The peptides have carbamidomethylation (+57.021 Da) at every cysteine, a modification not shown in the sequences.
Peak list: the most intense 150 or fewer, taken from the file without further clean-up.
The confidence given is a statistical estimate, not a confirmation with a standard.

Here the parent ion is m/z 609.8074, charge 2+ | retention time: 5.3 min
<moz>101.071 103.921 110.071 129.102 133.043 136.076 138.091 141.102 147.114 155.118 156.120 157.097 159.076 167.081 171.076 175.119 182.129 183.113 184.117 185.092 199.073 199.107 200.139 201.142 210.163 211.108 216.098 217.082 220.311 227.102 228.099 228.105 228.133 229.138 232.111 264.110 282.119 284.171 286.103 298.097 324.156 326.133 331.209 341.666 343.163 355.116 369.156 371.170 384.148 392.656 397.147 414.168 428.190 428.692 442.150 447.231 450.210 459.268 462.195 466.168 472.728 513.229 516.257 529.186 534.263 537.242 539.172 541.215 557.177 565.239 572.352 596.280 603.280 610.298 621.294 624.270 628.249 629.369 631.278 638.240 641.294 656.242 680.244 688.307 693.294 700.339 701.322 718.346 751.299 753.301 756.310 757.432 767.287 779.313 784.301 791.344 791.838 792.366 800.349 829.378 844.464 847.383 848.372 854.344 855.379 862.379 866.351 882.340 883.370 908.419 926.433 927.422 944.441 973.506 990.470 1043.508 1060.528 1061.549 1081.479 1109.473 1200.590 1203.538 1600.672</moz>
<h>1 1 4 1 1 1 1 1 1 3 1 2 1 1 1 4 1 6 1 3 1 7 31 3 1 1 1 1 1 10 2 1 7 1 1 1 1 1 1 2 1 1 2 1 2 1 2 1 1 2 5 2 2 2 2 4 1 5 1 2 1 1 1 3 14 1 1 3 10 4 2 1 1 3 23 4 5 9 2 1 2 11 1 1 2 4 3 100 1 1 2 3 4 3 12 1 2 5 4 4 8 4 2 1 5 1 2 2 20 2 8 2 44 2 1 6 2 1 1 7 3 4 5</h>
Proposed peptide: ASSESQGLGAGVR [90%]
Calculated mass: 1217.6000 Da; Matched intensity: 9%; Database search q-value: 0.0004; Order not shown by the fragments: A1-S2, G9-A10, G11-V12
Labelled peaks: 101.071 -> immonium Q | 159.076 -> b(2) | 175.119 -> y(1) | 228.099 -> b(3)-H2O | 331.209 -> y(3) | 459.268 -> y(5) | 572.352 -> y(6) | 629.369 -> y(7) | 757.432 -> y(8) | 800.349 -> b(9)-NH3 | 844.464 -> y(9) | 927.422 -> b(11)-H2O | 973.506 -> y(10) | 1043.508 -> y(11)-NH3

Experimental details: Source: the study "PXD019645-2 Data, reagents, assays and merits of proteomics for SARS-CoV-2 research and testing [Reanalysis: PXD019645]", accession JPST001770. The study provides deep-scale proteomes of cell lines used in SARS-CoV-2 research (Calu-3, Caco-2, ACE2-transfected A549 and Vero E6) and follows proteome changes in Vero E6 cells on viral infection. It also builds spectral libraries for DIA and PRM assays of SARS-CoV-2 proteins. The protease here was trypsin. Data were collected on Orbitrap Fusion Lumos.